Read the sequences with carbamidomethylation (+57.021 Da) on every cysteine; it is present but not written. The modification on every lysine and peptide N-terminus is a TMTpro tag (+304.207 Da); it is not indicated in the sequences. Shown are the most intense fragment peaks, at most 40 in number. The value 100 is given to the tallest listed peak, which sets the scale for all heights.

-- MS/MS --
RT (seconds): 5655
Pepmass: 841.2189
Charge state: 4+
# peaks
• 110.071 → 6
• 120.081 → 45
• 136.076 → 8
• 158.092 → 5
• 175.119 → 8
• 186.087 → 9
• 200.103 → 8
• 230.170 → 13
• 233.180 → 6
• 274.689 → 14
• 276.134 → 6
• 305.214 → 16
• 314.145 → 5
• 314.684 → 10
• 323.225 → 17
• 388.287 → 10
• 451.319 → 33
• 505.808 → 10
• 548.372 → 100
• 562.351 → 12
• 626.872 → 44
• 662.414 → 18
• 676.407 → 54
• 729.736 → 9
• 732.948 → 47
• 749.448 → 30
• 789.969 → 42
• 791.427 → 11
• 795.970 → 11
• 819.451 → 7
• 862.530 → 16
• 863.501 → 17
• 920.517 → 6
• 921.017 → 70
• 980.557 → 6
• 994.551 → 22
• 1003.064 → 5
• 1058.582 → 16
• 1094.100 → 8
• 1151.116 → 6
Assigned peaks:
120.08	immonium F
158.09	int AN-28
186.09	int AN
200.10	int QA
274.69	y2^2
276.13	int FQ
305.21	tag ion
314.15	int QAN
451.32	y1
505.81	b4^2
548.37	y2
562.35	b5^2
626.87	b6^2
662.41	y3
676.41	b7^2
732.95	b8^2
749.45	y4
789.97	b9^2
862.53	y5
863.50	b10^2
921.02	b11^2
994.55	b12^2
1058.58	b13^2
1094.10	b14^2
1151.12	b15^2
Sequences that fit:
#1 GESKLEVLNFDFQANAQLSNPK: confident
Mods: only the fixed ones
Elemental formula: C132[13C]21H244N32[15N]6O45
Error: -1.0 ppm
Explained intensity: 83%
Protein match: Apolipoprotein B-100 (APOB, P04114)
Position in protein: 2797-2818
Taxon: Homo sapiens
Measured neutral mass: 3360.846 Da

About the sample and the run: Material from Homo sapiens was analysed. Enzymatic digestion was performed using trypsin. Instrument used: Orbitrap Exploris 480. Fragmentation used: HCD.